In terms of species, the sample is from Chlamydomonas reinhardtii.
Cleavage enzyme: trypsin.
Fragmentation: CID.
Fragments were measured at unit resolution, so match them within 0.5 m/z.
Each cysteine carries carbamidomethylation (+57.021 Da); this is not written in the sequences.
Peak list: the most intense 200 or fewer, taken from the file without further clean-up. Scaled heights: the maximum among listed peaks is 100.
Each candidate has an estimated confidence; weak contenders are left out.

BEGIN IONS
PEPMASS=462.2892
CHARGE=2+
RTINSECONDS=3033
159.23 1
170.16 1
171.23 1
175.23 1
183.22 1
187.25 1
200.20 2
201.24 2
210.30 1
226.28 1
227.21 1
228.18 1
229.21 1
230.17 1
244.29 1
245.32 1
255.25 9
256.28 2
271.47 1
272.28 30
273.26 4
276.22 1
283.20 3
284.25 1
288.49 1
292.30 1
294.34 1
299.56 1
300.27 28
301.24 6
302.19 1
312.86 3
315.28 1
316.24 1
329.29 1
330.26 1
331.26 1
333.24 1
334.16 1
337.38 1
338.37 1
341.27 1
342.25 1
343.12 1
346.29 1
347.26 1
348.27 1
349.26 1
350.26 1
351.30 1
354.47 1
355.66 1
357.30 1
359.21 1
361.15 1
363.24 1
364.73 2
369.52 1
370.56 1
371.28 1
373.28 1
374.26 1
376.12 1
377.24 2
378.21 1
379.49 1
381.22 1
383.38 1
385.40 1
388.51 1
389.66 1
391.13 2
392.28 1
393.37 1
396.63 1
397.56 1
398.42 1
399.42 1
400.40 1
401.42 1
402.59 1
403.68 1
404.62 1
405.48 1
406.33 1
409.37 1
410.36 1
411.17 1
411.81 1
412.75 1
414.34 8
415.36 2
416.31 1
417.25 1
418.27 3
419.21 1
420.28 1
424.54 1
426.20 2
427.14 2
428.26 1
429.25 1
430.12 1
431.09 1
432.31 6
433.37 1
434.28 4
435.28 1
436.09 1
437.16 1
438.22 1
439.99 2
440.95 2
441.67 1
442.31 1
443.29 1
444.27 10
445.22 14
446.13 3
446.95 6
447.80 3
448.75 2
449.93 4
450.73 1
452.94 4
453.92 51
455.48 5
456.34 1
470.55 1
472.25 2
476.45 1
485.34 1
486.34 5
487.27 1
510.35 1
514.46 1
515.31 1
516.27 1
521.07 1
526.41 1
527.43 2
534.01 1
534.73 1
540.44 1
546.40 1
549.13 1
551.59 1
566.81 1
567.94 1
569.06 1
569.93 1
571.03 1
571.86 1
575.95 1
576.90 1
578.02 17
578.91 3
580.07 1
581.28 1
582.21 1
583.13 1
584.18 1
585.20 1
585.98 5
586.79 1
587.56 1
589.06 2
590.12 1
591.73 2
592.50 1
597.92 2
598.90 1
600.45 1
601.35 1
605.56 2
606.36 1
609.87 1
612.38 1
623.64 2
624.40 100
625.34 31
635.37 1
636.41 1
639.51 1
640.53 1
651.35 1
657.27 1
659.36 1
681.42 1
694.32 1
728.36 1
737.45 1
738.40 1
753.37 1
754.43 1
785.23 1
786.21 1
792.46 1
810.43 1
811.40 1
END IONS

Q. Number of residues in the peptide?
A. The peptide is 8 residues long.

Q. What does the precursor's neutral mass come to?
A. Result 922.564 Da; calc: (m/z − 1.00728) × 2.

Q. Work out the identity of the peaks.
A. 414.34 [y4], 624.40 [y6], 312.86 [y6^2], 300.27 [b2], 272.28 [a2], 415.36 [y4+i], 625.34 [y6+i]

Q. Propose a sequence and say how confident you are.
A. WLPLLGPK
Confidence in the match: 99%